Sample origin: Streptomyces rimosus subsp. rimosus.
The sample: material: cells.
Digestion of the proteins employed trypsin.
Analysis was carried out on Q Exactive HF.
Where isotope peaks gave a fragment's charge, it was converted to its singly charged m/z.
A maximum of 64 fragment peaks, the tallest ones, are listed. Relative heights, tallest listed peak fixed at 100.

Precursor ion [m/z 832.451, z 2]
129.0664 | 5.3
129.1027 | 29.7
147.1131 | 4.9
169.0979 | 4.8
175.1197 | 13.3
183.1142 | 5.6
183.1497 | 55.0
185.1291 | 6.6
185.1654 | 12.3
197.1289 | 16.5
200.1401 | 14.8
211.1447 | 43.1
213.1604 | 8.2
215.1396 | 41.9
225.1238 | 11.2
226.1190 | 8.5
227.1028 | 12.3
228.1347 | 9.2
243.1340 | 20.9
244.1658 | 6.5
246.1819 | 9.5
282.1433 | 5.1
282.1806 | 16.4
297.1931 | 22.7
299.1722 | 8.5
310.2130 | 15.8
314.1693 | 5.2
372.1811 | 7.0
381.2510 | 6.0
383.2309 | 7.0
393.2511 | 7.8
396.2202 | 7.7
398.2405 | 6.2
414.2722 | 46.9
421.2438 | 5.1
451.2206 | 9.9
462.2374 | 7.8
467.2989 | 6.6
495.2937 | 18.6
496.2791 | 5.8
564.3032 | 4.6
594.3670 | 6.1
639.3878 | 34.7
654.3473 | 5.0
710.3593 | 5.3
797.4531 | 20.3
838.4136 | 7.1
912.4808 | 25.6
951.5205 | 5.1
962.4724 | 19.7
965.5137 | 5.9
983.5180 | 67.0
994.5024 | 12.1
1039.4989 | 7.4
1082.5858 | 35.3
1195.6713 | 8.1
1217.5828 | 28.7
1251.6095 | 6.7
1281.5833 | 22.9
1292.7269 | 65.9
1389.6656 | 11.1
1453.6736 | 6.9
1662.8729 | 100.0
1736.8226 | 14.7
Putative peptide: EIEPLVADGTPQPAKV - 0.99
Chemical formula: C74H122N18O25
Calculated monoisotopic mass: 1662.8829 Da
Share of listed intensity explained: 43%
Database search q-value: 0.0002
Protein: DUF3817 domain-containing protein (SRIMR7_12360, A0ABY3Z002)
Residues: 95-110
Species: Streptomyces rimosus
Neutral mass: 1662.887 Da
Order not shown by the fragments: E1-I2, G9-T10, P11-Q12, P13-A14, K15-V16
Annotated peaks:
129.0664 | 5.3 (unassigned)
129.1027 | 29.7 (unassigned)
147.1131 | 4.9 (unassigned)
169.0979 | 4.8 (unassigned)
175.1197 | 13.3 (unassigned)
183.1142 | 5.6 (unassigned)
183.1497 | 55.0 (unassigned)
185.1291 | 6.6 (unassigned)
185.1654 | 12.3 (unassigned)
197.1289 | 16.5 (unassigned)
200.1401 | 14.8 (unassigned)
211.1447 | 43.1 (unassigned)
213.1604 | 8.2 (unassigned)
215.1396 | 41.9 (a2)
225.1238 | 11.2 (b2-H2O)
226.1190 | 8.5 (unassigned)
227.1028 | 12.3 (unassigned)
228.1347 | 9.2 (unassigned)
243.1340 | 20.9 (b2)
244.1658 | 6.5 (unassigned)
246.1819 | 9.5 (y2)
282.1433 | 5.1 (unassigned)
282.1806 | 16.4 (unassigned)
297.1931 | 22.7 (internal PAK)
299.1722 | 8.5 (unassigned)
310.2130 | 15.8 (internal PLV)
314.1693 | 5.2 (unassigned)
372.1811 | 7.0 (b3)
381.2510 | 6.0 (internal PLVA)
383.2309 | 7.0 (unassigned)
393.2511 | 7.8 (unassigned)
396.2202 | 7.7 (unassigned)
398.2405 | 6.2 (unassigned)
414.2722 | 46.9 (y4)
421.2438 | 5.1 (unassigned)
451.2206 | 9.9 (b4-H2O)
462.2374 | 7.8 (unassigned)
467.2989 | 6.6 (unassigned)
495.2937 | 18.6 (unassigned)
496.2791 | 5.8 (internal PLVAD)
564.3032 | 4.6 (b5-H2O)
594.3670 | 6.1 (unassigned)
639.3878 | 34.7 (y6)
654.3473 | 5.0 (unassigned)
710.3593 | 5.3 (unassigned)
797.4531 | 20.3 (y8)
838.4136 | 7.1 (unassigned)
912.4808 | 25.6 (y9)
951.5205 | 5.1 (unassigned)
962.4724 | 19.7 (unassigned)
965.5137 | 5.9 (y10-H2O)
983.5180 | 67.0 (y10)
994.5024 | 12.1 (unassigned)
1039.4989 | 7.4 (unassigned)
1082.5858 | 35.3 (y11)
1195.6713 | 8.1 (y12)
1217.5828 | 28.7 (unassigned)
1251.6095 | 6.7 (unassigned)
1281.5833 | 22.9 (unassigned)
1292.7269 | 65.9 (y13)
1389.6656 | 11.1 (unassigned)
1453.6736 | 6.9 (unassigned)
1662.8729 | 100.0 (unassigned)
1736.8226 | 14.7 (unassigned)